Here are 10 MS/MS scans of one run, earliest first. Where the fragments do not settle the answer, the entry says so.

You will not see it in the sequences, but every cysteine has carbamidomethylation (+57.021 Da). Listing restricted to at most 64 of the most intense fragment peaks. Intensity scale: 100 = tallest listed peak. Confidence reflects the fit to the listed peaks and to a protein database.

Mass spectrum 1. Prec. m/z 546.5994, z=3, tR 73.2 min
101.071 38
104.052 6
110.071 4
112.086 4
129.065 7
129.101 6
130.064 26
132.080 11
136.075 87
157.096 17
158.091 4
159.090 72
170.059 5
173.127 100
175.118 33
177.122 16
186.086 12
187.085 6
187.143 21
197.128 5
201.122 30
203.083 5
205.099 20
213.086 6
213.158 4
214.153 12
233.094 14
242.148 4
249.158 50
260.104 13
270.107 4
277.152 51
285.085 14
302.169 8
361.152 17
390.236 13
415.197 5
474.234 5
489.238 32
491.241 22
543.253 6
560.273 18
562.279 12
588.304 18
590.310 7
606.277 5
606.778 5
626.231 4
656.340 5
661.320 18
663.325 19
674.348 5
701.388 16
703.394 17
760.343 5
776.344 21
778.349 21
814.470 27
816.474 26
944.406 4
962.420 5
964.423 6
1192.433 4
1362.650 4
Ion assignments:
  101.071 immonium Q
  104.052 immonium M
  112.086 immonium R-NH3
  158.091 y1-NH3
  159.090 immonium W
  173.127 a2
  175.118 y1
  201.122 b2
  302.169 b3
  361.152 TMQ internal
  415.197 b4-H2O
  474.234 TMQI internal
  489.238 y4
  543.253 b5-H2O
  560.273 y5
  656.340 b6-H2O
  661.320 y6
  674.348 b6
  776.344 y7
  944.406 y8-H2O
  962.420 y8
Peptide matches:
#1 TVTMQIWDTAGQER at M+2, 0.99
PTMs: none
Elemental formula: C69H110N20O24S
Monoisotopic mass: 1634.7723 Da
Intensity explained: 40%
Neutral mass: 1636.776 Da (M+2 peak)

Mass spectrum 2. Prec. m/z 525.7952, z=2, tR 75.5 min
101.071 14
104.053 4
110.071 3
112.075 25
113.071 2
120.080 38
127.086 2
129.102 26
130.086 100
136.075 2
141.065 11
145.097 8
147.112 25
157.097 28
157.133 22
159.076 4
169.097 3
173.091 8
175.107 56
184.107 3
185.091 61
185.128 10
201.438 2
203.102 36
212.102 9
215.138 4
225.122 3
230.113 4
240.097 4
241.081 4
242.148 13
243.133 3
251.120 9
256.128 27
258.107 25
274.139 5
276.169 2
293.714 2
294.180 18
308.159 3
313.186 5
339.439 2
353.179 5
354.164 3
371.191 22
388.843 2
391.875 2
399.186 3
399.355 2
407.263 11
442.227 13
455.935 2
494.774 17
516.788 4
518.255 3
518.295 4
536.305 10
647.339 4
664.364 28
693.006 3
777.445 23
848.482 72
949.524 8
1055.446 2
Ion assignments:
  101.071 immonium Q
  120.080 immonium F
  129.102 y1-H2O
  130.086 y1-NH3
  145.097 TA-CO internal
  147.112 y1
  157.133 AI-CO internal
  173.091 TA internal
  175.107 a2
  185.091 b2-H2O
  185.128 AI internal
  203.102 b2
  215.138 EL-CO internal
  225.122 EL-H2O internal
  230.113 QE-CO internal
  240.097 QE-H2O internal
  242.148 IQ internal
  243.133 EL internal
  256.128 b3-H2O
  258.107 QE internal
  274.139 b3
  276.169 y2-H2O
  294.180 y2
  313.186 AIQ internal
  353.179 IQE-H2O internal
  371.191 IQE internal
  407.263 y3
  442.227 AIQE internal
  516.788 precursor-H2O²⁺
  518.255 QELF internal
  518.295 y4-H2O
  536.305 y4
  647.339 y5-NH3
  664.364 y5
  777.445 y6
  848.482 y7
  949.524 y8
Peptide matches:
#1 TTAIQELFK, 0.99
PTMs: none
Elemental formula: C48H79N11O15
Monoisotopic mass: 1049.5757 Da
Precursor mass error: +0.1 ppm
Intensity explained: 82%
Neutral mass: 1049.576 Da
Peptide ends: one end was not made by the enzyme

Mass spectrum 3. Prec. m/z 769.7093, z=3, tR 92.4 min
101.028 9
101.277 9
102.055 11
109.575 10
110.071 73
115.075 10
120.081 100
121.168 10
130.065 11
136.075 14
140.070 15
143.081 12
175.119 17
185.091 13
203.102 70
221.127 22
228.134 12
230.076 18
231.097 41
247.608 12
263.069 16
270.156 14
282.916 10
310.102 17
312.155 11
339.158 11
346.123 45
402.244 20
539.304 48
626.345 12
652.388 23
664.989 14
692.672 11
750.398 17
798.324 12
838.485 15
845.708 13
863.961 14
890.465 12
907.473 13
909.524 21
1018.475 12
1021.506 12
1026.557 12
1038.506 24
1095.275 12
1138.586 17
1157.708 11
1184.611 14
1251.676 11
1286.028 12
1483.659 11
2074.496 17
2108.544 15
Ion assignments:
  102.055 immonium E
  110.071 immonium H
  120.081 immonium F
  175.119 y1
  203.102 a2
  228.134 NL internal
  230.076 ND internal
  231.097 b2
  263.069 DM[Oxidation] internal
  270.156 y4²⁺
  346.123 b3
  402.244 y3
  539.304 y4
  626.345 y11²⁺
  652.388 y5
  692.672 y18³⁺
  750.398 y13²⁺
  838.485 y7
  863.961 y15²⁺
  907.473 y16²⁺
  909.524 y8
  1038.506 y18²⁺
  1138.586 y10
  1251.676 y11
Peptide matches:
#1 TEDM[Oxidation]SNLTFLNDASVLHNLR at M+1, 0.99
PTMs: oxidation on M4
Elemental formula: C97H156N28O35S
Monoisotopic mass: 2305.1009 Da
Intensity explained: 64%
Neutral mass: 2306.106 Da (M+1 peak)

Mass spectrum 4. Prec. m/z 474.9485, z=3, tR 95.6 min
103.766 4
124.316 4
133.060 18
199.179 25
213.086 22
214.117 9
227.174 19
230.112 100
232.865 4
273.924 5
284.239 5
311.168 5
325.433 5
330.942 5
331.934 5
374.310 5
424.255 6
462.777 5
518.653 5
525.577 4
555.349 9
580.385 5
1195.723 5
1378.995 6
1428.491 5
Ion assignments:
  133.060 y1
  199.179 a2
  213.086 y2-NH3
  214.117 GGV internal
  227.174 b2
  230.112 y2
  424.255 y4-H2O
  555.349 b6
Peptide matches:
#1 LLAGVTIAQGGVLPN, 0.90
PTMs: none
Elemental formula: C64H111N17O19
Monoisotopic mass: 1421.8242 Da
Precursor mass error: -0.4 ppm
Intensity explained: 72%
Neutral mass: 1421.824 Da
Peptide ends: one end was not made by the enzyme

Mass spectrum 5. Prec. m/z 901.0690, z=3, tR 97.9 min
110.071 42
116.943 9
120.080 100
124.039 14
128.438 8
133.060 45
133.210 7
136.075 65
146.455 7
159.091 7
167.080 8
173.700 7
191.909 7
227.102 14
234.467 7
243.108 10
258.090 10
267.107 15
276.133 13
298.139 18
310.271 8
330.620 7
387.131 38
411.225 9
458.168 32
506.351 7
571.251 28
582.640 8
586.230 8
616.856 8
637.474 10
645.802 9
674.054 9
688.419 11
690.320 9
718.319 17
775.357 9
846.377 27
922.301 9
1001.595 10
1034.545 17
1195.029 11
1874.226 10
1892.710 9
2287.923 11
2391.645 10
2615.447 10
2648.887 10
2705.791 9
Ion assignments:
  110.071 immonium H
  120.080 immonium F
  133.060 y1
  136.075 immonium Y
  227.102 PE internal
  258.090 b2
  267.107 HE internal
  276.133 FQ internal
  298.139 PEA internal
  387.131 b3
  411.225 PEAL internal
  458.168 b4
  571.251 b5
  690.320 a6
  718.319 b6
  846.377 b7
  1195.029 b22-NH3²⁺
Peptide matches:
#1 CPEALFQPSFLGM[Oxidation]ESAGIHESTYN, 0.70
#2 CPEALFQP[Oxidation]SFLGMESAGIHESTYN, 0.20
Neutral mass: 2700.185 Da

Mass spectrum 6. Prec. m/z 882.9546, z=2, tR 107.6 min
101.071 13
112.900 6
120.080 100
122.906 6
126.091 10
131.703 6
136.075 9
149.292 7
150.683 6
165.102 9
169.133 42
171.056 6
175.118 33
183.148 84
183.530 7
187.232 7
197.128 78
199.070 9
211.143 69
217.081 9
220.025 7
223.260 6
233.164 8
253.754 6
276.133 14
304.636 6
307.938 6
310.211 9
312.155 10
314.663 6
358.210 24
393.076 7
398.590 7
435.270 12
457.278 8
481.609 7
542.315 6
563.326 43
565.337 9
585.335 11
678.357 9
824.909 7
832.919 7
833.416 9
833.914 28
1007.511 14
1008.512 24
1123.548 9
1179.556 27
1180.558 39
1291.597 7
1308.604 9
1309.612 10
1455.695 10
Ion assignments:
  101.071 immonium Q
  120.080 immonium F
  169.133 a2
  175.118 y1
  183.148 PL-CO internal
  197.128 b2
  199.070 SE-H2O internal
  211.143 PL internal
  217.081 SE internal
  276.133 FQ internal
  310.211 b3
  358.210 PLF internal
  435.270 y3
  457.278 b4
  563.326 y4
  585.335 b5
  678.357 y5
  832.919 y14²⁺
  833.416 y14²⁺ M+1
  1007.511 y8
  1008.512 y8 M+1
  1179.556 y10
  1180.558 y10 M+1
Peptide matches:
#1 VPLFQGDSEIDQIFR at M+1, 0.99
PTMs: none
Elemental formula: C80H122N20O25
Monoisotopic mass: 1762.8890 Da
Intensity explained: 73%
Neutral mass: 1763.895 Da (M+1 peak)

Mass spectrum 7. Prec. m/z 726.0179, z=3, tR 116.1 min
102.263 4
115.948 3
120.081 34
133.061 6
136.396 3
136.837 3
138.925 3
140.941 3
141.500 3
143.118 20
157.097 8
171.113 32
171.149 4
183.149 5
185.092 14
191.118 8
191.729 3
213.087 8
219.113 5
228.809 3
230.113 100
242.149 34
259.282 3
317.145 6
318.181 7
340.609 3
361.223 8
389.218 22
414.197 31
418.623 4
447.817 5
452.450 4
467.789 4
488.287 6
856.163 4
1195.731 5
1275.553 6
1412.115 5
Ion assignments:
  120.081 immonium F
  133.061 y1
  143.118 a2
  157.097 PS-CO internal
  171.113 b2
  185.092 PS internal
  191.118 AF-CO internal
  213.087 y2-NH3
  219.113 AF internal
  230.113 y2
  242.149 b3
  317.145 y3
  318.181 VAF internal
  361.223 a4
  389.218 b4
  414.197 y4
  488.287 b5
Peptide matches:
#1 AVAFVPISGFNGDNMLEPSPN, 0.90
PTMs: none
Elemental formula: C97H146N24O31S
Monoisotopic mass: 2175.0307 Da
Precursor mass error: +0.6 ppm
Intensity explained: 81%
Neutral mass: 2175.032 Da
Peptide ends: one end was not made by the enzyme

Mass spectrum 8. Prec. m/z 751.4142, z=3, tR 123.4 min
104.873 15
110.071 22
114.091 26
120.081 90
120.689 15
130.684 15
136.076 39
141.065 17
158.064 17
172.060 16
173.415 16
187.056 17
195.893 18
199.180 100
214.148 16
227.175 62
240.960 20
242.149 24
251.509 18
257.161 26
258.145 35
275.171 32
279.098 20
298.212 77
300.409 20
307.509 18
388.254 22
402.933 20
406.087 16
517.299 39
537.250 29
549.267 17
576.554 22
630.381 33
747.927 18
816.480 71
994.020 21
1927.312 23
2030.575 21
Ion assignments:
  120.081 immonium F
  136.076 immonium Y
  199.180 a2
  227.175 b2
  242.149 IQ internal
  257.161 y2-H2O
  258.145 y2-NH3
  275.171 y2
  279.098 YD internal
  298.212 b3
  388.254 y3
  517.299 y4
  630.381 y5
  816.480 y7
Peptide matches:
#1 IIAVYDLGGGTFDISVLEIQK at M+1, 0.90
PTMs: none
Elemental formula: C104H167N23O32
Monoisotopic mass: 2250.2148 Da
Intensity explained: 59%
Neutral mass: 2251.221 Da (M+1 peak)

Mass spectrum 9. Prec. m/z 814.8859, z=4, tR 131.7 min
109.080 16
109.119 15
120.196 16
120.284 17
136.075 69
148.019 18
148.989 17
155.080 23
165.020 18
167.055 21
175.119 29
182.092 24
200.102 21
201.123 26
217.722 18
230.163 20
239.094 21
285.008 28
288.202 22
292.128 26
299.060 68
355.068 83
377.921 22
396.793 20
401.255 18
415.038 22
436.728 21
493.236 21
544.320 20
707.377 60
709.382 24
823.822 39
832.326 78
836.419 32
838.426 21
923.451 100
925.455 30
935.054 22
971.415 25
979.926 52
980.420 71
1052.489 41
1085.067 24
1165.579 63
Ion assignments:
  136.075 immonium Y
  175.119 y1
  182.092 b2-H2O
  200.102 b2
  201.123 IS internal
  288.202 y2
  292.128 YQ internal
  544.320 y4
  707.377 y5
  823.822 b14-NH3²⁺
  832.326 b14²⁺
  836.419 y6
  923.451 y7
  979.926 b17-H2O²⁺
  980.420 b17-NH3²⁺
  1052.489 y8
  1165.579 y9
Peptide matches:
#1 QAEISAEDTHEYCELLSILESEYQQLR at M+2, 0.90
PTMs: only the fixed ones
Elemental formula: C139H216N36O52S
Monoisotopic mass: 3253.5085 Da
Intensity explained: 54%
Neutral mass: 3255.514 Da (M+2 peak)

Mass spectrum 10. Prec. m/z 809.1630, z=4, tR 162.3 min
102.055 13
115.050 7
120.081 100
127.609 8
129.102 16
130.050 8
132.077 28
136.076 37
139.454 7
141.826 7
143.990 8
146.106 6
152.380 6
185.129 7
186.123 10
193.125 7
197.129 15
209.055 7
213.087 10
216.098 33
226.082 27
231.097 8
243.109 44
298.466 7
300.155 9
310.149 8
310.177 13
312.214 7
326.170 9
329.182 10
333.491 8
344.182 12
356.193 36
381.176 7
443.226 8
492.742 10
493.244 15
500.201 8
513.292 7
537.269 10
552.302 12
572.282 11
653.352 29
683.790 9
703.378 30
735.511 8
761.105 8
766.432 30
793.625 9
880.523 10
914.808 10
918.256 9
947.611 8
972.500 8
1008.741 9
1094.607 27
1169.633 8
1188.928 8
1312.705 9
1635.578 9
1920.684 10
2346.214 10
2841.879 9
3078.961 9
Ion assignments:
  102.055 immonium E
  120.081 immonium F
  129.102 y1-H2O
  136.076 immonium Y
  185.129 AL internal
  213.087 ET-H2O internal
  216.098 TN internal
  226.082 b2-NH3
  231.097 ET internal
  243.109 b2
  300.155 ALD internal
  310.177 y2
  326.170 IET-H2O internal
  329.182 QLS internal
  344.182 IET internal
  356.193 b3
  443.226 b4
  552.302 y4
  572.282 b5-H2O
  653.352 y5
  703.378 b6
  766.432 y6
  1094.607 y9
  1312.705 y11
Peptide matches:
#1 NQLSFIETSALDSTNVEAAFTNILTEIYK at M+1, 0.90
PTMs: none
Elemental formula: C144H226N34O50
Monoisotopic mass: 3231.6187 Da
Intensity explained: 60%
Neutral mass: 3232.623 Da (M+1 peak)

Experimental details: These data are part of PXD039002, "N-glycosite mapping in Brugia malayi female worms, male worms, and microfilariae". Organism: Brugia malayi. The sample: material: whole worms; time: adult female; treatment: PNGase F deglycosylation in 18O water; extract: total tryptic peptides (no enrichment). Digestion was done with trypsin. For these measurements the instrument was Q Exactive and fragmentation was done by HCD.